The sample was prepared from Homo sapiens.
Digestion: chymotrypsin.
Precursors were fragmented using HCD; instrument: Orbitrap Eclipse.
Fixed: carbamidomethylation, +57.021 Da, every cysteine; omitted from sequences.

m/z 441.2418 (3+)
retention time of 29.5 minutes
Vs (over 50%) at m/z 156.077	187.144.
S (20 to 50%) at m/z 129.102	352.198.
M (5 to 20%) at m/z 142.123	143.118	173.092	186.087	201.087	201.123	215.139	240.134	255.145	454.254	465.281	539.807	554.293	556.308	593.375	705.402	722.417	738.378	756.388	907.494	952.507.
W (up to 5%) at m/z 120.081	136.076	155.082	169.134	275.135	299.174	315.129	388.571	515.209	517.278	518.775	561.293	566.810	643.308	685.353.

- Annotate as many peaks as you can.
  y1: 156.077
y2: 255.145
y3: 352.198
y4: 465.281
y5: 593.375
y6: 722.417
y8: 907.494
y8++: 454.254
y9++: 518.775
y10++: 554.293
b2: 215.139
b9-H2O: 952.507
a2: 187.144
int. AE-CO: 173.092
int. GQ: 186.087
int. AE: 201.087
int. EGQ: 315.129

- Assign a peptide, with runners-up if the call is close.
  TIAEGQEKIPVH, 99%